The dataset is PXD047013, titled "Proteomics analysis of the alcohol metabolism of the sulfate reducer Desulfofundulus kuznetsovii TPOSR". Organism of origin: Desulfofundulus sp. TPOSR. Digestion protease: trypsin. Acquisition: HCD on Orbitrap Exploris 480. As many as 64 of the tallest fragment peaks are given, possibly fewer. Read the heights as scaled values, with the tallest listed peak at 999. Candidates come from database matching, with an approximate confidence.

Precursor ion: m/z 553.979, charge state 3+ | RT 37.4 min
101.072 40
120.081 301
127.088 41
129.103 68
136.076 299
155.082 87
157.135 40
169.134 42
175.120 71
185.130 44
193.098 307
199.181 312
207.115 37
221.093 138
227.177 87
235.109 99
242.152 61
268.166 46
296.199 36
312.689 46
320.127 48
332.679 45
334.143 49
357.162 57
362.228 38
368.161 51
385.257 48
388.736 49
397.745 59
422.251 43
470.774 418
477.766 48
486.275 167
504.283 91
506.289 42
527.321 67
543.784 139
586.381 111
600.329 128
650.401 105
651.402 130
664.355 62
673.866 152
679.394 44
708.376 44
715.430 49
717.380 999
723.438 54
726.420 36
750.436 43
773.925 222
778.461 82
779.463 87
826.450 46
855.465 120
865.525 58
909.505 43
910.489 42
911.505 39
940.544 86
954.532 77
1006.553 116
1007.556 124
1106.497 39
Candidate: ILSFLDQAADLAARR
Chance of being right: 99%
Formula: C73H122N22O22; Calculated monoisotopic mass: 1658.9104 Da; Matched intensity: 47%; Bond coverage: 9 of 14; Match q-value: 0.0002; Measured neutral mass: 1658.915 Da; Order not fixed by the main ion series: A8-D10, L11-R14
Labelled peaks: 717.380 y13²⁺; 199.181 a2; 120.081 imm. F; 773.925 y14²⁺; 486.275 y9²⁺; 673.866 y12²⁺; 543.784 y10²⁺; 600.329 y11²⁺; 586.381 y5; 235.109 internal SF; 227.177 b2; 175.120 y1; 477.766 y9-NH3²⁺; 826.450 y8-NH3; 708.376 y13-H2O²⁺; 185.130 internal LA; 422.251 y8²⁺; 157.135 internal LA-CO; 101.072 imm. Q; 207.115 internal SF-CO; 296.199 b3-H2O